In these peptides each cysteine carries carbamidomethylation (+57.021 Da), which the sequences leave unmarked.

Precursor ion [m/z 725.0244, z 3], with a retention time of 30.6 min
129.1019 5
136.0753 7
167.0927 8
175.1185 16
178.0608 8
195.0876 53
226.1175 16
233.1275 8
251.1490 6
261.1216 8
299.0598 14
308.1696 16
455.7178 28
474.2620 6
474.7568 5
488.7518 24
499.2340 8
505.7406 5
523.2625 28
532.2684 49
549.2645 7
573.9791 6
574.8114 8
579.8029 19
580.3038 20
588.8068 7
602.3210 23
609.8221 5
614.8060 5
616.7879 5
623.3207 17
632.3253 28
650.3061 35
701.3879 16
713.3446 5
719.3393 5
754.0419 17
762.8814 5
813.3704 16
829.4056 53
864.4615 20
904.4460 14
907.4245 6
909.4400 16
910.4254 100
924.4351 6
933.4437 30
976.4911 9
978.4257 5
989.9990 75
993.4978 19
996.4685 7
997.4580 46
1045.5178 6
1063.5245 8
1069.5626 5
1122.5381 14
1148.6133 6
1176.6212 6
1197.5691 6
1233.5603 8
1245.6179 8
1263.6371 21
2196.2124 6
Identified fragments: 175.12 (y1) | 549.26 (y5) | 650.31 (y6) | 813.37 (y7) | 910.43 (y8) | 455.72 (y8++) | 997.46 (y9) | 499.23 (y9++) | 1197.57 (y11) | 933.44 (y17++) | 990.00 (y18++) | 195.09 (b2) | 308.17 (b3) | 976.49 (b9) | 488.75 (b9++) | 1063.52 (b10) | 532.27 (b10++) | 1176.62 (b11) | 588.81 (b11++) | 1263.64 (b12) | 632.33 (b12++) | 924.44 (y17-H2O++) | 1045.52 (b10-H2O) | 523.26 (b10-H2O++) | 579.80 (b11-H2O++) | 580.30 (b11-NH3++) | 1245.62 (b12-H2O) | 623.32 (b12-H2O++) | 167.09 (a2) | 1148.61 (a11) | 719.34 (prec-NH3+++) | 233.13 (internal PY-CO) | 251.15 (internal HL) | 261.12 (internal PY) | 136.08 (imm Y)
Likeliest peptide: GHLSRPEAQSLSPYTTSAN[Deamidated]R
Conf.: confident, 99%
Modified residues: deamidation on N19
Chemical formula: C91H145N29O33
Theoretical neutral mass: 2172.0560 Da
Share of listed intensity explained: 69%
Protein: Metastasis-associated protein MTA2 (MTA2, O94776)
Neutral mass: 2172.051 Da
Stretches of unproven order: G1-H2, S4-Q9, T16-N19

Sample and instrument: Sample: Homo sapiens. The sample was digested using trypsin. The fragmentation method was HCD.